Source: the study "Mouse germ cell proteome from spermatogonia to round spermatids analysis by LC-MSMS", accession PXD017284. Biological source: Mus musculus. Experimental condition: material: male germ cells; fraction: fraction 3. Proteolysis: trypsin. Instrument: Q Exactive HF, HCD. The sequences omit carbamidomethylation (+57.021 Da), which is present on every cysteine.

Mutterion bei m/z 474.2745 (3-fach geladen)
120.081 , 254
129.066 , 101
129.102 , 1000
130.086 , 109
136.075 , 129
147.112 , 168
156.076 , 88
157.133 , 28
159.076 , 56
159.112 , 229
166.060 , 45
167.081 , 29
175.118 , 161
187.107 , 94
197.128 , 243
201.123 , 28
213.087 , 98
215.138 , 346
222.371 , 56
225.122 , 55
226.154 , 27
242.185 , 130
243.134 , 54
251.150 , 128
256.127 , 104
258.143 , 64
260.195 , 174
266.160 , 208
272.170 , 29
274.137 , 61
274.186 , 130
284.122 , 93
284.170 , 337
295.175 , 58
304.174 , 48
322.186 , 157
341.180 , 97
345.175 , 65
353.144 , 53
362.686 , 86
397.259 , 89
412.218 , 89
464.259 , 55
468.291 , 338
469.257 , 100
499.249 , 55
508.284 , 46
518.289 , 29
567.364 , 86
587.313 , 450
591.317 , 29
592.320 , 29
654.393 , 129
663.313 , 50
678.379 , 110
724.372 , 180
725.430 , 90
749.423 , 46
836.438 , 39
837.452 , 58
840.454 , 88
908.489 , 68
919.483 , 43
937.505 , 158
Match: ELLKPN[Deamidated]ASVALHK, probability 0.99
Intensity explained: 51%
Bonds covered: 10 of 12
Source protein: 26S proteasome regulatory subunit 6B (Psmc4, P54775)
Protein positions: 122-134
Measured neutral mass: 1419.802 Da
Residues the ladder does not order: E1-L2, L3-K4
Fragment assignments: 129.102 -> y1-H2O+; 215.138 -> a2+; 468.291 -> y4+; 284.170 -> y2+; 266.160 -> y2-H2O+; 147.112 -> y1+; 937.505 -> y9+; 322.186 -> internal ALH; 654.393 -> y6+; 678.379 -> b6-H2O+; 130.086 -> y1-NH3+; 469.257 -> y9++; 341.180 -> internal KPN[Deamidated]; 284.122 -> internal PN[Deamidated]A; 725.430 -> y7+; 397.259 -> y3+; 412.218 -> y8-NH3++; 840.454 -> y8+; 567.364 -> y5+; 258.143 -> internal ASV; 225.122 -> b2-H2O+; 243.134 -> b2+; 749.423 -> b7-H2O+